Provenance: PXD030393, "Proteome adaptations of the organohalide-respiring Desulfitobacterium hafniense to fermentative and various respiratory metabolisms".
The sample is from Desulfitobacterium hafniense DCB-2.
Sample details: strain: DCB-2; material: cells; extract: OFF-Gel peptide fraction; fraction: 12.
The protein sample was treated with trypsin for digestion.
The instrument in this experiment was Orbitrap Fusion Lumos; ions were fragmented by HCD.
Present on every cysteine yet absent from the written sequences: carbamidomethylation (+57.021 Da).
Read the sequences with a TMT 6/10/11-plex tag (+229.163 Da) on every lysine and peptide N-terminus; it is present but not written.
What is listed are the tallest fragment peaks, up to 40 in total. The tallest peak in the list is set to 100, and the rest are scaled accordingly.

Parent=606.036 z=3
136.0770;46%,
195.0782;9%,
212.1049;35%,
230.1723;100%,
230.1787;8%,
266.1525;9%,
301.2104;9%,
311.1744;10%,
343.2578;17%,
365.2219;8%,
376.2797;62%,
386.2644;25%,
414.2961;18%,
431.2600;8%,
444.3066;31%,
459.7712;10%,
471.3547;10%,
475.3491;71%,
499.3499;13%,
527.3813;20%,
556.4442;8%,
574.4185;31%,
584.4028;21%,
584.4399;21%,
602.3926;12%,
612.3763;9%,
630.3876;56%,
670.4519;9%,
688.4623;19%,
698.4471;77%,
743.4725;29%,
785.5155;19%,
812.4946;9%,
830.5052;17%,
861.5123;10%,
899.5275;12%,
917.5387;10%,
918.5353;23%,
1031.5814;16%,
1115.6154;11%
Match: LTWISSNPNVVK, high
Monoisotopic mass: 1815.0660 Da | Bonds covered: 11 of 11 | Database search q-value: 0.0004 | Species: Desulfitobacterium hafniense | Precursor neutral mass: 1815.086 Da | Specificity: one end was not made by the enzyme | Stretches of unproven order: none
Ion assignments:
| m/z | ion |
|---|---|
| 376.2797 | y1+ |
| 475.3491 | y2+ |
| 574.4185 | y3+ |
| 688.4623 | y4+ |
| 785.5155 | y5+ |
| 343.2578 | b1+ |
| 444.3066 | b2+ |
| 630.3876 | b3+ |
| 743.4725 | b4+ |
| 830.5052 | b5+ |
| 917.5387 | b6+ |
| 1031.5814 | b7+ |
| 670.4519 | y4-H2O+ |
| 612.3763 | b3-H2O+ |
| 812.4946 | b5-H2O+ |
| 899.5275 | b6-H2O+ |
| 602.3926 | a3+ |
| 212.1049 | NP internal |
| 311.1744 | PNV internal |
| 230.1723 | whole tag |